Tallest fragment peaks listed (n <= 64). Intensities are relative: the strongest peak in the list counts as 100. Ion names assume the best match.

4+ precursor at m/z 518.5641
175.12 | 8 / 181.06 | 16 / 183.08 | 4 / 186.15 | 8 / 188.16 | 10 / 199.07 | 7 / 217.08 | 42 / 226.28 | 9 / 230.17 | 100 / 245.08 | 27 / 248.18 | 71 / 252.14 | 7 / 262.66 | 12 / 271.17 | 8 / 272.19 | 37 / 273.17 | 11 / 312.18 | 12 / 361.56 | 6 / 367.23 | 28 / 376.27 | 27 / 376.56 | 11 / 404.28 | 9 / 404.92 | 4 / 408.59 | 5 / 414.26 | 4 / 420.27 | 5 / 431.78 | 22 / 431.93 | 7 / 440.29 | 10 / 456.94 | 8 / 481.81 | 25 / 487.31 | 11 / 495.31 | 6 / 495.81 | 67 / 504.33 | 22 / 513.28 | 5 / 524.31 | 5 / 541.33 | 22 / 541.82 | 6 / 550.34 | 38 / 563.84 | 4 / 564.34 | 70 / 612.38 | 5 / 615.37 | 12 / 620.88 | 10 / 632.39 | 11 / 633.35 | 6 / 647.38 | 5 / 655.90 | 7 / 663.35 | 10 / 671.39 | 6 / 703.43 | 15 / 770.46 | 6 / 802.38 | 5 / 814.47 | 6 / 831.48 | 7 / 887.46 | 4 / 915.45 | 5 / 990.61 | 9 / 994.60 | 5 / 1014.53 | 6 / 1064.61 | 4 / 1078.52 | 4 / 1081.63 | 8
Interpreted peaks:
y1 +K[TMT6plex]: 376.27
y2 +Q: 504.33
y3 +Q: 632.39
y4 +A: 703.43
y7 +HIQ: 1081.63
b3++ +[TMT6plex]-K[TMT6plex]FQ: 431.78
b4 +Q: 990.61
b4++: 495.81
b5++ +H: 564.34
b5+++: 376.56
b6++ +I: 620.88
b6+++: 414.26
b7+++ +Q: 456.94
y2-NH3: 487.31
y3-NH3: 615.37
y5-NH3: 814.47
y7-NH3: 1064.61
cleaved tag: 230.17
Match: [TMT6plex]-K[TMT6plex]FQQHIQAQQK[TMT6plex]
Confidence: 0.99
Modifications: a TMT 6/10/11-plex tag on the N-terminus, a TMT 6/10/11-plex tag on K1 and a TMT 6/10/11-plex tag on K11 | Mass error: -1.6 ppm | Backbone bonds with an ion: 8 of 10 | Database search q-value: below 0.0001 | Protein match: Serine/threonine-protein kinase TAO1 (TAOK1, Q7L7X3) | Observed mass: 2070.227 Da

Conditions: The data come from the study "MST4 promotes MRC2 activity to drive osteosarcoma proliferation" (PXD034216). Species: Homo sapiens. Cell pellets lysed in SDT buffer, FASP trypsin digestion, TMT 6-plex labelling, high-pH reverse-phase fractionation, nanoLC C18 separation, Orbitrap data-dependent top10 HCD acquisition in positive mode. Experimental condition: strain: SaOS-2; material: osteosarcoma cells; tmt mix: MST4 overexpression and empty vector control, three replicates each. For digestion, trypsin was used. Tandem mass spectra were obtained on Orbitrap Fusion by means of HCD fragmentation.